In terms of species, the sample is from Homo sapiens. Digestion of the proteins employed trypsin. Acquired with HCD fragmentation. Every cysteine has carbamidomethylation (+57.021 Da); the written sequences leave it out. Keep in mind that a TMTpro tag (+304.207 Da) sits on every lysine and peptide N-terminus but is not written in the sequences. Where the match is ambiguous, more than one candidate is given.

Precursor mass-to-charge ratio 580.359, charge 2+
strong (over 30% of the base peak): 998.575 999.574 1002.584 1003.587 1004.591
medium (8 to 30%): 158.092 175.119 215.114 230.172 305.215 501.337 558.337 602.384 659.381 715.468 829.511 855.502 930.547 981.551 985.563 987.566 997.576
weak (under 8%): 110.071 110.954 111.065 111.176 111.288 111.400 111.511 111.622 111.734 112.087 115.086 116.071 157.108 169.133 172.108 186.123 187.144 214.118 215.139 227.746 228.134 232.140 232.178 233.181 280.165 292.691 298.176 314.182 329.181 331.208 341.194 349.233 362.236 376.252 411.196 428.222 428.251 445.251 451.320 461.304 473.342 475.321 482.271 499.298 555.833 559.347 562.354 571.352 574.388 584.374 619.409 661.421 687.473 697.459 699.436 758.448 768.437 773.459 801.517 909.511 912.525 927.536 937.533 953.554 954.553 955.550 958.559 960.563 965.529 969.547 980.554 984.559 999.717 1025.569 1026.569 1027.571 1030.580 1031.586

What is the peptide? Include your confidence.
PVTINVGR [99%]

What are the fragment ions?
112.09 -> imm(R-17), 157.11 -> y1-18, 158.09 -> y1-17, 175.12 -> y1, 215.11 -> y2-17, 232.14 -> y2, 305.22 -> cleaved tag, 314.18 -> y3-17, 329.18 -> internal TIN, 331.21 -> y3, 428.22 -> y4-17, 428.25 -> internal VTIN, 445.25 -> y4, 473.34 -> a2, 501.34 -> b2, 558.34 -> y5, 571.35 -> precursor-18^2, 574.39 -> a3, 584.37 -> b3-18, 602.38 -> b3, 659.38 -> y6, 687.47 -> a4, 697.46 -> b4-18, 715.47 -> b4, 758.45 -> y7, 801.52 -> a5, 829.51 -> b5